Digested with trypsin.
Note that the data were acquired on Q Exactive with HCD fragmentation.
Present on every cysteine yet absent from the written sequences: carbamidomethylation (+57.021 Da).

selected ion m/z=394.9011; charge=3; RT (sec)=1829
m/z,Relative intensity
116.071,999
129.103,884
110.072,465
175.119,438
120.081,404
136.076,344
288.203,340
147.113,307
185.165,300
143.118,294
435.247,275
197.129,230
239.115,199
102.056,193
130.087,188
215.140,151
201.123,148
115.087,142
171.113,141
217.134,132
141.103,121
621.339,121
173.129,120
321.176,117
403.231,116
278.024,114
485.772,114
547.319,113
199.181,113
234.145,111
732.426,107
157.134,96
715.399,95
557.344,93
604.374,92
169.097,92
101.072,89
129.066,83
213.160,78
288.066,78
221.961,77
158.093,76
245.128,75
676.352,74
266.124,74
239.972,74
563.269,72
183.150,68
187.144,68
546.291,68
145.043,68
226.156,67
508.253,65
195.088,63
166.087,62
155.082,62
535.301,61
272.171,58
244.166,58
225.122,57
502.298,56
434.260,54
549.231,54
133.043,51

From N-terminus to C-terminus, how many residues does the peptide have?
The peptide is 11 residues long.

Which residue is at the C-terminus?
Lysine, K.

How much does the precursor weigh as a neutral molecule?
Take the m/z, subtract 1.00728, multiply what remains by 3, and you get 1181.681 Da.

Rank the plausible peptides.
{"IVTHQGLLSSK": 0.99}

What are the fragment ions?
101.072: immonium Q | 110.072: immonium H | 129.103: y1-H2O+ | 130.087: y1-NH3+ | 147.113: y1+ | 185.165: a2+ | 213.160: b2+ | 217.134: b4-H2O++ | 234.145: y2+ | 321.176: y3+ | 434.260: y4+ | 435.247: y8++ | 485.772: y9++ | 535.301: y10++ | 604.374: y6+ | 715.399: y7-NH3+ | 732.426: y7+

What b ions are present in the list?
b2.

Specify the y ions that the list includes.
y1, y2, y3, y4, y6, y7, y8, y9 and y10.

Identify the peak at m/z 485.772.
m/z 485.772 is assigned as y9++, that is, the last 9 residues (THQGLLSSK), charge 2+.